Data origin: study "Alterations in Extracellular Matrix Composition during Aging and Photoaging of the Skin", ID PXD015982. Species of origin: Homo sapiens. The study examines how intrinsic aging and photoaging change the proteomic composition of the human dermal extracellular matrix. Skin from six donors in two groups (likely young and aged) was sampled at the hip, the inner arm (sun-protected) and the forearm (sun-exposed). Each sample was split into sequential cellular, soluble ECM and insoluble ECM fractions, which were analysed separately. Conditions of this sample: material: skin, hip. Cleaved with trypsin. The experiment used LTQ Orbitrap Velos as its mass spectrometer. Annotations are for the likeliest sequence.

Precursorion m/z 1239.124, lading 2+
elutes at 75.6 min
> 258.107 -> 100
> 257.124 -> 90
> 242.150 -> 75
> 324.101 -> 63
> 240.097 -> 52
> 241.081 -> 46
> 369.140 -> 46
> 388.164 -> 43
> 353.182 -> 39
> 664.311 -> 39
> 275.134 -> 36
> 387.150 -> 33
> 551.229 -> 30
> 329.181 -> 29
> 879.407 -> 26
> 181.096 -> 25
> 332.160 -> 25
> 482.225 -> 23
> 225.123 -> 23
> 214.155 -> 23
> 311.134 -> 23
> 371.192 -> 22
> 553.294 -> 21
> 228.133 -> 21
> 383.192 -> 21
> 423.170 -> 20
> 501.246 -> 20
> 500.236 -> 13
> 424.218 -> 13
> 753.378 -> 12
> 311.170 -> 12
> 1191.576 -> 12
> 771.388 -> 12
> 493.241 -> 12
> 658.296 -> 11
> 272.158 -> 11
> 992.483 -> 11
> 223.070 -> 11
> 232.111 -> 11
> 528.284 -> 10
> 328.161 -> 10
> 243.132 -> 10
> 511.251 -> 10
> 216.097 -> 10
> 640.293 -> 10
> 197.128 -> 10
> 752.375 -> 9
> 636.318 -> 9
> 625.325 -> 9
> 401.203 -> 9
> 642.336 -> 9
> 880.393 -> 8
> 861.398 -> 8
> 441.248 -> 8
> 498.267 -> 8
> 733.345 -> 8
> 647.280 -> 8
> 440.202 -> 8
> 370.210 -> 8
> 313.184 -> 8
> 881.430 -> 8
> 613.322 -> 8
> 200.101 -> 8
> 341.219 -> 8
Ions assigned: y2 275.134, b2 324.101, b3 423.170, b4 551.229, b5 664.311, b7 879.407, b8 992.483, b10 1191.576, y2-H2O 257.124, y2-NH3 258.107, y3-H2O 370.210, y3-NH3 371.192, y4-H2O 498.267, b5-NH3 647.280, b6-H2O 733.345, b7-H2O 861.398, a5 636.318, internal ISA 272.158, internal QLS-H2O 311.170, internal IQA 313.184, internal QAQ 328.161, internal QLS 329.181, internal VQL 341.219, internal EEQ-H2O 369.140, internal EEQ 387.150, internal C[Carbamidomethyl]VQ 388.164, internal SALE 401.203, internal QIQA 441.248, internal LEEQ 500.236, internal C[Carbamidomethyl]VQL 501.246
Peptide matches:
  YC[Carbamidomethyl]VQLSQIQAQISALEEQLQQ (probable)
Formula: C106H173N29O37S
Intensity explained: 54%
Cleavages seen: 8 of 20
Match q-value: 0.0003